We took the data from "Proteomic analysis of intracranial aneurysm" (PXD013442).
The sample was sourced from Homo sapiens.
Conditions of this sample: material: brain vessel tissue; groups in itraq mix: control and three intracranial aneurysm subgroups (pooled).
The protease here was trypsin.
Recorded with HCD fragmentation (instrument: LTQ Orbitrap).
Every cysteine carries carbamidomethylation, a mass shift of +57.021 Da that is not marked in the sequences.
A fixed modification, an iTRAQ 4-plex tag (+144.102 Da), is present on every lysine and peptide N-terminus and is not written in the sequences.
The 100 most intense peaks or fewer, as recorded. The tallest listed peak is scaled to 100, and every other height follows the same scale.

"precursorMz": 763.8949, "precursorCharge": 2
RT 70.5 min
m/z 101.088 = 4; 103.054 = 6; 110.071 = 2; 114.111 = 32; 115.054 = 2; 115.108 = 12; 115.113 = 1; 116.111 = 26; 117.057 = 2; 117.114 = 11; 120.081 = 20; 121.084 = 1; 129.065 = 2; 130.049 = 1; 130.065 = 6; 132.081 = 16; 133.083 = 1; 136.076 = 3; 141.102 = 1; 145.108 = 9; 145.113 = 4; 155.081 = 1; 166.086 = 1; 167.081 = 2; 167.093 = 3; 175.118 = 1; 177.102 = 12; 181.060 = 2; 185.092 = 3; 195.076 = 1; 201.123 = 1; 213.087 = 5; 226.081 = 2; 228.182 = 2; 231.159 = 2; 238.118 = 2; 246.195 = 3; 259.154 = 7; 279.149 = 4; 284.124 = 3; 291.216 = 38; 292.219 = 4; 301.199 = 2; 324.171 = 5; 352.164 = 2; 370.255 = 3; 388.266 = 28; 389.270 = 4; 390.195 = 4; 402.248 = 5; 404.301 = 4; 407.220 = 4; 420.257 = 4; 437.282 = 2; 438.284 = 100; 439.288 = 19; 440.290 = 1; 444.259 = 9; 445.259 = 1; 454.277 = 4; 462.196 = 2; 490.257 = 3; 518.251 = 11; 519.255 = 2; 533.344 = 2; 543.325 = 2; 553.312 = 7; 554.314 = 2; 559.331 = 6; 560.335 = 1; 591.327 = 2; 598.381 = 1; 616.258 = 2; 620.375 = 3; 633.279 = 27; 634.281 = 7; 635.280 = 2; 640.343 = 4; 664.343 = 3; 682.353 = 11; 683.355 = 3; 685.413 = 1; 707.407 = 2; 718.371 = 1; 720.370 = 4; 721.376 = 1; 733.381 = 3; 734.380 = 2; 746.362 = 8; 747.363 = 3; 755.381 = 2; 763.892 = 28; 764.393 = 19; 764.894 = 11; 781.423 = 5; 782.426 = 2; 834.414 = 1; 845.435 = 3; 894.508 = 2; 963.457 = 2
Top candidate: NMQDLVEDFK (confidence 99%)
Monoisotopic mass: 1525.7690 Da
Error: +4.1 ppm
Explained intensity: 66%
Cleavages seen: 9 of 9
Neutral mass: 1525.775 Da
Ions assigned:
| m/z | ion |
|---|---|
| 114.11 | reporter |
| 115.11 | reporter |
| 115.11 | reporter |
| 116.11 | reporter |
| 117.11 | reporter |
| 120.08 | imm. F |
| 121.08 | imm. F+i |
| 231.16 | a1 |
| 259.15 | b1 |
| 291.22 | y1 |
| 292.22 | y1+i |
| 390.20 | b2 |
| 438.28 | y2 |
| 439.29 | y2+i |
| 440.29 | y2+2i |
| 490.26 | a3 |
| 518.25 | b3 |
| 519.26 | b3+i |
| 553.31 | y3 |
| 554.31 | y3+i |
| 616.26 | b4-NH3 |
| 633.28 | b4 |
| 634.28 | b4+i |
| 635.28 | b4+2i |
| 664.34 | y4-H2O |
| 682.35 | y4 |
| 683.36 | y4+i |
| 718.37 | a5 |
| 746.36 | b5 |
| 747.36 | b5+i |
| 755.38 | p-NH3^2 |
| 763.89 | p^2 |
| 764.39 | p^2+i |
| 764.89 | p^2+2i |
| 781.42 | y5 |
| 782.43 | y5+i |
| 845.44 | b6 |
| 894.51 | y6 |